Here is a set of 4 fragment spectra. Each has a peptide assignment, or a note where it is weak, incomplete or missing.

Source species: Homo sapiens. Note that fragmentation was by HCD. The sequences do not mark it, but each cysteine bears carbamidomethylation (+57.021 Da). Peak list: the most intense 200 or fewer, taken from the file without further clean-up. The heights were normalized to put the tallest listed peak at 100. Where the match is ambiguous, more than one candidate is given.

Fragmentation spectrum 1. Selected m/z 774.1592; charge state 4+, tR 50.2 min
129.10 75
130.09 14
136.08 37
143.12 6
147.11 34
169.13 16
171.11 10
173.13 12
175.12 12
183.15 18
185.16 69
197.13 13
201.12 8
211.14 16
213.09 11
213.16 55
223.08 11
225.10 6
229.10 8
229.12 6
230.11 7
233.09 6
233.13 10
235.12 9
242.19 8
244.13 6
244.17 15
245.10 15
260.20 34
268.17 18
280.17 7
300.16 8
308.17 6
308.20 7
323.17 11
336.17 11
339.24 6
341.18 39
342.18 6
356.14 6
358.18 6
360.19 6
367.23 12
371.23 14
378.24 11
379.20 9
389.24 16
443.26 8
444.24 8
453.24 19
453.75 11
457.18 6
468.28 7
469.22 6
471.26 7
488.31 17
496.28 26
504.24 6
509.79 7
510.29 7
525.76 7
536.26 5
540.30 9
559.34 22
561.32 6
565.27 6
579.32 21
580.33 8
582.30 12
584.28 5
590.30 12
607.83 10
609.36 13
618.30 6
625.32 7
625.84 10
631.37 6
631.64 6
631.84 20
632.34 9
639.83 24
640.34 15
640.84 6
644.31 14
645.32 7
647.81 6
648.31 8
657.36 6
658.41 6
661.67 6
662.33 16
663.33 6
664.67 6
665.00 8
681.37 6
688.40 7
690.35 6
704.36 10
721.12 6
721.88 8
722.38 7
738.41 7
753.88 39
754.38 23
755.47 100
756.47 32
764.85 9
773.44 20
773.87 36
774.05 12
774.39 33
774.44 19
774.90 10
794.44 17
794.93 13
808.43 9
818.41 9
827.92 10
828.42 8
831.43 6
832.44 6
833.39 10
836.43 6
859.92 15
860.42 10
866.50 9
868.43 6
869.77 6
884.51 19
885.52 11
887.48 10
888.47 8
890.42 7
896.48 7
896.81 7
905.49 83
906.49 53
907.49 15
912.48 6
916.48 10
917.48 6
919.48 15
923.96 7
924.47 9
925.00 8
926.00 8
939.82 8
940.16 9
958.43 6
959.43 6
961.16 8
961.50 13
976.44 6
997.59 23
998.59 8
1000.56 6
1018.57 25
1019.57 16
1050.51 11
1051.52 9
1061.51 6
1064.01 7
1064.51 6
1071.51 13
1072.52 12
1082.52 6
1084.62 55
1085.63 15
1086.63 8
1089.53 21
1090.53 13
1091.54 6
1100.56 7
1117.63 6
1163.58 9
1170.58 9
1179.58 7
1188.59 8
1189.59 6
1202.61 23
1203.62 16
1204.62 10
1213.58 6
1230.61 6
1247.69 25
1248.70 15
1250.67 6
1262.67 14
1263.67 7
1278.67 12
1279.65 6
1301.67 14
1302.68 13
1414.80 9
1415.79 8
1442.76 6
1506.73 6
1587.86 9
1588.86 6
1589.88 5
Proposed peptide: VLMSHLGRPDGVPM[Oxidation]PDKYSLEPVAVELK (confidence 99%)
Source protein: Phosphoglycerate kinase 1 (PGK1, P00558); Taxon: Homo sapiens; Measured neutral mass: 3092.608 Da
What each peak is: 129.10 -> y1-H2O, 130.09 -> y1-NH3, 136.08 -> imm. Y, 143.12 -> int LG-CO, 147.11 -> y1, 169.13 -> int VP-CO, 171.11 -> int LG, 173.13 -> int SL-CO, 185.16 -> a2, 197.13 -> int VP, 201.12 -> int SL, 213.09 -> int PD, 213.16 -> b2, 225.10 -> int SH, 229.12 -> int VE, 242.19 -> y2-H2O, 244.13 -> int DK, 245.10 -> int PM[Oxidation], 260.20 -> y2, 268.17 -> int PVA, 300.16 -> int AVE, 308.17 -> int HLG, 341.18 -> int PDK, 342.18 -> int PDK isotope, 356.14 -> int MSH, 367.23 -> int PVAV, 371.23 -> y3-H2O, 378.24 -> y7++, 379.20 -> int KYS, 389.24 -> y3, 457.18 -> int PM[Oxidation]PD, 469.22 -> int LMSH, 488.31 -> y4, 496.28 -> b9++, 504.24 -> int PDKY, 559.34 -> y5, 582.30 -> b11++, 609.36 -> int PVAVEL, 631.84 -> b12++, 632.34 -> b12++ isotope, 658.41 -> y6, 681.37 -> b6, 688.40 -> y12++, 704.36 -> int PDKYSL, 721.12 -> y26++++, 753.88 -> b14++, 754.38 -> b14++ isotope, 755.47 -> y7, 756.47 -> y7 isotope, 794.44 -> y14++, 794.93 -> y14++ isotope, 859.92 -> b16++, 860.42 -> b16++ isotope, 866.50 -> y8-H2O, 884.51 -> y8, 885.52 -> y8 isotope, 888.47 -> y24+++, 916.48 -> y16++, 923.96 -> b17++, 924.47 -> b17++ isotope, 961.16 -> y26+++, 961.50 -> y26+++ isotope, 997.59 -> y9, 998.59 -> y9 isotope, 1084.62 -> y10, 1085.63 -> y10 isotope, 1086.63 -> y10 2nd isotope, 1100.56 -> y20++, 1247.69 -> y11, 1248.70 -> y11 isotope, 1262.67 -> b12, 1263.67 -> b12 isotope, 1442.76 -> b14-CH4SO, 1587.86 -> y14, 1588.86 -> y14 isotope, 1589.88 -> y14 2nd isotope

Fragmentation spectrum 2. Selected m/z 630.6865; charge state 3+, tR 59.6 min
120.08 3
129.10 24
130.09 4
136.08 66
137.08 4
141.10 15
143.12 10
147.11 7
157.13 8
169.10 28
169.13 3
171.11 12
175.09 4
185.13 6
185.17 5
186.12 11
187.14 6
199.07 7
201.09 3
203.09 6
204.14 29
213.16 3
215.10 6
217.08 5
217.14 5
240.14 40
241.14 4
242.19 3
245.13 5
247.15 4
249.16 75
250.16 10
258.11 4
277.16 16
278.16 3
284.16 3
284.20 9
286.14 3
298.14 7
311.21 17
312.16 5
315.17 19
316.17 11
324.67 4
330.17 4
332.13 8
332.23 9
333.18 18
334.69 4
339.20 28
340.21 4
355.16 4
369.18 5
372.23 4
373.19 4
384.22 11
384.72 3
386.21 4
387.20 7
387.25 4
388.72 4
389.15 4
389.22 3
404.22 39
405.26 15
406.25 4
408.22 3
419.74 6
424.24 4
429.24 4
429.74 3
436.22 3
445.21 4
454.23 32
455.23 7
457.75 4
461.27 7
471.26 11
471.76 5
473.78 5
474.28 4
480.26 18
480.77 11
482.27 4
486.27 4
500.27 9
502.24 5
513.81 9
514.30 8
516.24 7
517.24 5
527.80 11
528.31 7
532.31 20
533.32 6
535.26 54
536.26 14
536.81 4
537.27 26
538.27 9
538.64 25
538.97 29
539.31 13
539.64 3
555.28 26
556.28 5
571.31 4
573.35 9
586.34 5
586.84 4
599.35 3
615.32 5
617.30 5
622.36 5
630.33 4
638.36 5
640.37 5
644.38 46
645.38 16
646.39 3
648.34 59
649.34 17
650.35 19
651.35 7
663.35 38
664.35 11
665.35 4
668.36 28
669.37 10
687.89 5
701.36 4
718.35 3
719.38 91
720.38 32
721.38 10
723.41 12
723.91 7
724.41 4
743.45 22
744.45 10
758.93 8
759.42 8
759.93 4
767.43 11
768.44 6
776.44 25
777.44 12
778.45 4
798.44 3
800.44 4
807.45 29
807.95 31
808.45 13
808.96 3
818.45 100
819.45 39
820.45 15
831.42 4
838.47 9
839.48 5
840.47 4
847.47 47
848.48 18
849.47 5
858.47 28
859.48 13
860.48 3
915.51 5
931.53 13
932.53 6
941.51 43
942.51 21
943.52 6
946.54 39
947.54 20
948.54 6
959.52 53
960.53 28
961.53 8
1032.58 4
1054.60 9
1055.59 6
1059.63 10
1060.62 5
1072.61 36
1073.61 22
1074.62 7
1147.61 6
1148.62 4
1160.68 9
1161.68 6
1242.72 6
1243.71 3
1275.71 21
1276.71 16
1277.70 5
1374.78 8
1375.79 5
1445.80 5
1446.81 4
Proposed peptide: KLYPAAVDTIVAIMAEGK (confidence 99%)
Source protein: Malignant T-cell-amplified sequence 1 (MCTS1, Q9ULC4); Taxon: Homo sapiens; Measured neutral mass: 1889.038 Da
What each peak is: 129.10 -> y1-H2O, 130.09 -> y1-NH3, 136.08 -> imm. Y, 137.08 -> imm. Y isotope, 141.10 -> int PA-CO, 143.12 -> int AV-CO, 147.11 -> y1, 157.13 -> int AI-CO, 169.10 -> int PA, 171.11 -> int AV, 175.09 -> int MA-CO, 185.13 -> int AI, 185.17 -> int IV-CO, 186.12 -> y2-H2O, 199.07 -> int DT-H2O, 201.09 -> int AE, 203.09 -> int MA, 204.14 -> y2, 213.16 -> int IV, 215.10 -> int VD, 217.08 -> int DT, 217.14 -> int IM-CO, 240.14 -> int PAA, 241.14 -> int PAA isotope, 242.19 -> b2, 245.13 -> int IM, 249.16 -> int LY-CO, 250.16 -> int LY-CO isotope, 258.11 -> int AEG, 277.16 -> int LY, 278.16 -> int LY isotope, 284.20 -> int IVA, 286.14 -> int AVD, 312.16 -> int DTI-H2O, 315.17 -> y3-H2O, 324.67 -> y6++, 330.17 -> int DTI, 332.13 -> int MAE, 333.18 -> y3, 339.20 -> int PAAV, 340.21 -> int PAAV isotope, 372.23 -> b7++, 386.21 -> y4-H2O, 389.15 -> int MAEG, 404.22 -> y4, 429.24 -> int VDTI, 445.21 -> int IMAE, 454.23 -> int PAAVD, 455.23 -> int PAAVD isotope, 457.75 -> y9-NH3++, 471.26 -> b9-H2O++, 471.76 -> b9-H2O++ isotope, 480.26 -> b9++, 480.77 -> b9++ isotope, 527.80 -> b10-H2O++, 528.31 -> b10-H2O++ isotope, 535.26 -> y5, 536.26 -> y5 isotope, 536.81 -> b10++, 555.28 -> int PAAVDT, 556.28 -> int PAAVDT isotope, 586.34 -> b11++, 586.84 -> b11++ isotope, 644.38 -> b6, 645.38 -> b6 isotope, 646.39 -> b6 2nd isotope, 648.34 -> y6, 649.34 -> y6 isotope, 650.35 -> y13-H2O++, 701.36 -> y7-H2O, 719.38 -> y7, 720.38 -> y7 isotope, 743.45 -> b7, 744.45 -> b7 isotope, 800.44 -> y8-H2O, 818.45 -> y8, 819.45 -> y8 isotope, 820.45 -> y8 2nd isotope, 840.47 -> b8-H2O, 858.47 -> b8, 859.48 -> b8 isotope, 860.48 -> b8 2nd isotope, 931.53 -> y9, 932.53 -> y9 isotope, 941.51 -> b9-H2O, 942.51 -> b9-H2O isotope, 943.52 -> b9-H2O 2nd isotope, 959.52 -> b9, 960.53 -> b9 isotope, 961.53 -> b9 2nd isotope, 1032.58 -> y10, 1054.60 -> b10-H2O, 1072.61 -> b10, 1073.61 -> b10 isotope, 1074.62 -> b10 2nd isotope, 1147.61 -> y11, 1148.62 -> y11 isotope, 1242.72 -> b12, 1243.71 -> b12 isotope

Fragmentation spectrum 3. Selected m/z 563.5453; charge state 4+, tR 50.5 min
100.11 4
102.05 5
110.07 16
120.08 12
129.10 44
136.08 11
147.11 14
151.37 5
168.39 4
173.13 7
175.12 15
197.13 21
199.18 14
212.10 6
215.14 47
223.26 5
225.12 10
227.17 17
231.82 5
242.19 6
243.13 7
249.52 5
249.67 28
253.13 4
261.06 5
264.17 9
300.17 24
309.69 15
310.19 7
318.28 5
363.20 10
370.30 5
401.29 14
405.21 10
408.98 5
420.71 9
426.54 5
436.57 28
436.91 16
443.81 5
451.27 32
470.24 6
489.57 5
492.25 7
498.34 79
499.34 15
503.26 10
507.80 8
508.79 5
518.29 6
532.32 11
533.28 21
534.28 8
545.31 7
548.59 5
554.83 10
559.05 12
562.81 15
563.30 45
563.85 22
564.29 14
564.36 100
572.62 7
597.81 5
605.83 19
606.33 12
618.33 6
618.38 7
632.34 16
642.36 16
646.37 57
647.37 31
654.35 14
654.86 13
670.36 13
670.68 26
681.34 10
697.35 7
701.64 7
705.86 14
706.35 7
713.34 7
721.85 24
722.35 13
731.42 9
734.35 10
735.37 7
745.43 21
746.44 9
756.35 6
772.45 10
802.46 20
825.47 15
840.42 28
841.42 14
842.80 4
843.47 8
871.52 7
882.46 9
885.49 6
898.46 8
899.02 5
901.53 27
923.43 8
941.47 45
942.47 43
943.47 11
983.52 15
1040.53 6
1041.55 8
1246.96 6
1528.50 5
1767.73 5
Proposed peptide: LEVLAEKCPNLTHLNLSGNK selected as M+1 (confidence 90%)
Source protein: Acidic leucine-rich nuclear phosphoprotein 32 family member A (ANP32A, P39687); Taxon: Homo sapiens; Measured neutral mass: 2250.152 Da (M+1 peak)
What each peak is: 102.05 -> imm. E, 110.07 -> imm. H, 129.10 -> y1-H2O, 147.11 -> y1, 215.14 -> a2, 225.12 -> b2-H2O, 243.13 -> b2, 405.21 -> y4, 436.57 -> y12+++, 436.91 -> y12+++ isotope, 518.29 -> y5, 559.05 -> parent-NH3++++, 563.30 -> parent++++, 605.83 -> y11++, 606.33 -> y11++ isotope, 632.34 -> y6, 654.35 -> y12++, 654.86 -> y12++ isotope, 745.43 -> y7, 746.44 -> y7 isotope, 882.46 -> y8, 898.46 -> y16++, 983.52 -> y9, 1040.53 -> b9

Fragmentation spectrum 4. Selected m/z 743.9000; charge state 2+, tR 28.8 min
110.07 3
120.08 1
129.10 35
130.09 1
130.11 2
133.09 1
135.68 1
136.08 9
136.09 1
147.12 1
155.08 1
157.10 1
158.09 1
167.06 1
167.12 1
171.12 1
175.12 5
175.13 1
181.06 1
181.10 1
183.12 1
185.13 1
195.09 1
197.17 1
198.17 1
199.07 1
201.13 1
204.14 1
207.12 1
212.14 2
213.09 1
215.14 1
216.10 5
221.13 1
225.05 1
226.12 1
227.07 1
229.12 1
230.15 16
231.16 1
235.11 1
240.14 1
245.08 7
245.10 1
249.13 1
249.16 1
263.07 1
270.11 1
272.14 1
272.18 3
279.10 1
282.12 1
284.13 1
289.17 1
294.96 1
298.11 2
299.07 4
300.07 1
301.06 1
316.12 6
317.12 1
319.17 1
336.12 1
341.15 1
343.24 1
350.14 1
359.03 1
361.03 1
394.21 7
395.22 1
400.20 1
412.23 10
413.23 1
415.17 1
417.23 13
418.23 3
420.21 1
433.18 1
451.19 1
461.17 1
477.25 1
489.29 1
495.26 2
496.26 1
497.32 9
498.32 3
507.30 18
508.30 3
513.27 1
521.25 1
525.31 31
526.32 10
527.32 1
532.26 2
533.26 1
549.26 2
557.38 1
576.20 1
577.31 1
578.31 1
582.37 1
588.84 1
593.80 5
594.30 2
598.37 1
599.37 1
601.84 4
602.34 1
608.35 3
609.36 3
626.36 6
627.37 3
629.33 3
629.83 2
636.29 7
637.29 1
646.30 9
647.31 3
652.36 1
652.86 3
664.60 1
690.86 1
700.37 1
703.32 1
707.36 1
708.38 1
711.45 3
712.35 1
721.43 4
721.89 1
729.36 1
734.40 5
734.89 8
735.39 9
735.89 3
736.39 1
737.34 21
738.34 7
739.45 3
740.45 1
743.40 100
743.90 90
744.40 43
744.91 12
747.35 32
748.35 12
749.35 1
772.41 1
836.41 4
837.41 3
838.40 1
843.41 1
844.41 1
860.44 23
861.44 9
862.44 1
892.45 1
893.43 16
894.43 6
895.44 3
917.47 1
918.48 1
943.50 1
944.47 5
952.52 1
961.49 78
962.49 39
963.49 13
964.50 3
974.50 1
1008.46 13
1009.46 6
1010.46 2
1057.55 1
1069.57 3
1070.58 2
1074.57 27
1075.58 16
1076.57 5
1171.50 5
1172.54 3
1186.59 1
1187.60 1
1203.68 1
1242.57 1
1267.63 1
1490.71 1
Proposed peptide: [Acetyl]-KNKITITNDQNR (confidence 80%); KNK[Acetyl]ITITNDQNR (confidence 10%)
Source protein: Endoplasmic reticulum chaperone BiP (HSPA5, P11021); Taxon: Homo sapiens; Measured neutral mass: 1485.785 Da
What each peak is (first sequence): 158.09 -> y1-NH3, 171.12 -> b1, 175.12 -> y1, 272.14 -> y2-NH3, 289.17 -> y2, 343.24 -> int KIT, 400.20 -> y3-NH3, 417.23 -> y3, 418.23 -> y3 isotope, 532.26 -> y4, 533.26 -> y4 isotope, 601.84 -> y10++, 602.34 -> y10++ isotope, 646.30 -> y5, 647.31 -> y5 isotope, 747.35 -> y6, 748.35 -> y6 isotope, 749.35 -> y6 2nd isotope, 843.41 -> y7-NH3, 860.44 -> y7, 861.44 -> y7 isotope, 862.44 -> y7 2nd isotope, 944.47 -> y8-NH3, 961.49 -> y8, 962.49 -> y8 isotope, 963.49 -> y8 2nd isotope, 964.50 -> y8 3rd isotope, 1057.55 -> y9-NH3, 1074.57 -> y9, 1075.58 -> y9 isotope, 1076.57 -> y9 2nd isotope